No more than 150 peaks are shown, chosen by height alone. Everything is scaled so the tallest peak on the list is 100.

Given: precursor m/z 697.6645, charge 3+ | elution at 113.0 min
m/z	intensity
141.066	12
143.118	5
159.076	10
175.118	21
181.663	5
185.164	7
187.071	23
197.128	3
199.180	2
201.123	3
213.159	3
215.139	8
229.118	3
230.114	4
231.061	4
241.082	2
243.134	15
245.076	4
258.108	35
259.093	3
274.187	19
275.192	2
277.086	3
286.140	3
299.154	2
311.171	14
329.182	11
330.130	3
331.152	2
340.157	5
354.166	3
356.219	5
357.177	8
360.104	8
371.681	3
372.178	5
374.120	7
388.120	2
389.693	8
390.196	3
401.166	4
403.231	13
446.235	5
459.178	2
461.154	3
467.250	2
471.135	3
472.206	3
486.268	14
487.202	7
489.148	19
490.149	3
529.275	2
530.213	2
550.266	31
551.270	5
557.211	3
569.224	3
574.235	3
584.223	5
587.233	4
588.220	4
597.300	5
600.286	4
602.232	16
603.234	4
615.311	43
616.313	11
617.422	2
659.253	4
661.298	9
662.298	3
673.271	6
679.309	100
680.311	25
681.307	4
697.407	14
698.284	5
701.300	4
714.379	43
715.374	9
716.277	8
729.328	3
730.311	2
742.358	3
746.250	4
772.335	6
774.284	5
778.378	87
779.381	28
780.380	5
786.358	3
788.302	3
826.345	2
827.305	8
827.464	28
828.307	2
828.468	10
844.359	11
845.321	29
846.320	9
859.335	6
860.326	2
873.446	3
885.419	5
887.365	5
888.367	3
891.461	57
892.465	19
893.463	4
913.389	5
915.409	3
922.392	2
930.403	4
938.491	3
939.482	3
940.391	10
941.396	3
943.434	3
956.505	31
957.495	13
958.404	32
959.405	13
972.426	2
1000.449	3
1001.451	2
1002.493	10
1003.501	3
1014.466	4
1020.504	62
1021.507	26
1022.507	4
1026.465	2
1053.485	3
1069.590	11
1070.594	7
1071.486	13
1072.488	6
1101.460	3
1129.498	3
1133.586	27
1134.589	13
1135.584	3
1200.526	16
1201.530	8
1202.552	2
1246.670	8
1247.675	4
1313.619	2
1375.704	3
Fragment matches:
175.118 → y1+ +R
274.187 → y2+ +V
403.231 → y3+ +E
550.266 → y4+ +M[Oxidation]
679.309 → y5+ +E
340.157 → y5++
778.378 → y6+ +V
389.693 → y6++
891.461 → y7+ +L
446.235 → y7++
1020.504 → y8+ +E
1133.586 → y9+ +L
1246.670 → y10+ +L
1375.704 → y11+ +E
187.071 → b2+ +AD
258.108 → b3+ +A
357.177 → b4+ +V
472.206 → b5+ +D
587.233 → b6+ +D
716.277 → b7+ +E
845.321 → b8+ +E
958.404 → b9+ +L
1071.486 → b10+ +L
1200.526 → b11+ +E
1313.619 → b12+ +L
486.268 → y4-CH4SO+
615.311 → y5-CH4SO+
661.298 → y5-H2O+
331.152 → y5-H2O++
714.379 → y6-CH4SO+
827.464 → y7-CH4SO+
873.446 → y7-H2O+
956.505 → y8-CH4SO+
1002.493 → y8-H2O+
1069.590 → y9-CH4SO+
569.224 → b6-H2O+
827.305 → b8-H2O+
940.391 → b9-H2O+
1053.485 → b10-H2O+
159.076 → a2+
230.114 → a3+
329.182 → a4+
930.403 → a9+
185.164 → int(LV-CO)
201.123 → int(VE-CO)
213.159 → int(LV)
215.139 → int(EL-CO)
229.118 → int(VE)
231.061 → int(DD)
241.082 → int(EE-H2O)
243.134 → int(EL)
245.076 → int(DE)
259.093 → int(EE)
277.086 → int(EM[Oxidation])
286.140 → int(DAV)
330.130 → int(VDD)
354.166 → int(EEL-H2O)
356.219 → int(ELL)
360.104 → int(DDE)
372.178 → int(EEL)
374.120 → int(DEE)
401.166 → int(DAVD)
487.202 → int(DEEL)
489.148 → int(DDEE)
275.192 → y2+ isotope
390.196 → y6++ isotope
490.149 → int(DDEE) isotope
551.270 → y4+ isotope
616.313 → y5-CH4SO+ isotope
662.298 → y5-H2O+ isotope
680.311 → y5+ isotope
779.381 → y6+ isotope
780.380 → y6+ 2nd isotope
828.307 → b8-H2O+ isotope
828.468 → y7-CH4SO+ isotope
846.320 → b8+ isotope
892.465 → y7+ isotope
893.463 → y7+ 2nd isotope
941.396 → b9-H2O+ isotope
959.405 → b9+ isotope
1003.501 → y8-H2O+ isotope
1021.507 → y8+ isotope
1022.507 → y8+ 2nd isotope
1070.594 → y9-CH4SO+ isotope
1072.488 → b10+ isotope
1134.589 → y9+ isotope
1135.584 → y9+ 2nd isotope
1201.530 → b11+ isotope
1247.675 → y10+ isotope
Ranked matches:
* ADAVDDEELLELVEM[Oxidation]EVR (prob. 99%)
Modifications: oxidation on M15; Elemental formula: C87H143N21O36S; Calculated monoisotopic mass: 2089.9725 Da; Mass error: -0.4 ppm; Backbone bonds with an ion: 16 of 17; Protein match: Elongation factor Tu (tuf, P9WNN1); Species: Mycobacterium tuberculosis

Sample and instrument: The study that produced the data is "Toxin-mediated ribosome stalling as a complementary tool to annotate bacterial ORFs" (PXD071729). The analysed material came from Mycobacterium tuberculosis H37Rv. Protein digestion was performed with trypsin. Instrument = Orbitrap Eclipse.